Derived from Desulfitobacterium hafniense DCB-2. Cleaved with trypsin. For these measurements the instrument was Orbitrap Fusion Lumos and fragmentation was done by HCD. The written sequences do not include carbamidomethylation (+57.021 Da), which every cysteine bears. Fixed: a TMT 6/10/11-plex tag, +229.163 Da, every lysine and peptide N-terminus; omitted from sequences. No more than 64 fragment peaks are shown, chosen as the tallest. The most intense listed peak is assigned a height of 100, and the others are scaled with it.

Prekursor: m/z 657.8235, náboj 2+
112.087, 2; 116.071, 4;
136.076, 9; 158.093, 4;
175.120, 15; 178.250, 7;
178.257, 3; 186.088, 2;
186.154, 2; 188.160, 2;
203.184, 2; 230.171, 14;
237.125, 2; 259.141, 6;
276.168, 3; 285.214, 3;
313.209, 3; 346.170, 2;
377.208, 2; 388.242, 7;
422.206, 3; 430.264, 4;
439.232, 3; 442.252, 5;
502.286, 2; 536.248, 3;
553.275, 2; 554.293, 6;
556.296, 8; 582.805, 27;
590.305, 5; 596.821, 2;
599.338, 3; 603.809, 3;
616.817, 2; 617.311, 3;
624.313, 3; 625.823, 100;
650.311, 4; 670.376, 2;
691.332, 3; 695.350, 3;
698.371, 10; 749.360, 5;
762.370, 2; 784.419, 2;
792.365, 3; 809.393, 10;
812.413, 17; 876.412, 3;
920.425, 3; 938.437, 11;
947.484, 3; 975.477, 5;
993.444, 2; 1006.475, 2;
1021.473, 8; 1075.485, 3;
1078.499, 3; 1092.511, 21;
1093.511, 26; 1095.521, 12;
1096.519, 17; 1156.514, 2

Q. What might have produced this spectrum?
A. M[Oxidation]ENAANYTR
Confidence: 0.99
Alternatives: none

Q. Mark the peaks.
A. 112.087: immonium R-NH3 | 136.076: immonium Y | 158.093: y1-NH3+ | 175.120: y1+ | 230.171: intact tag | 259.141: y2-NH3+ | 276.168: y2+ | 377.208: b1+ | 422.206: y3-NH3+ | 439.232: y3+ | 442.252: b2-CH4SO+ | 536.248: y4-NH3+ | 553.275: y4+ | 556.296: b3-CH4SO+ | 624.313: y5+ | 625.823: prec-CH4SO++ | 691.332: b4+ | 695.350: y6+ | 698.371: b5-CH4SO+ | 762.370: b5+ | 792.365: y7-NH3+ | 809.393: y7+ | 812.413: b6-CH4SO+ | 876.412: b6+ | 920.425: y8-H2O+ | 938.437: y8+ | 975.477: b7-CH4SO+ | 1021.473: b7-H2O+

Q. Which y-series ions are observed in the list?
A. y1, y2, y3, y4, y5, y6, y7 and y8.

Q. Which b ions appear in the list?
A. b1, b4, b5 and b6.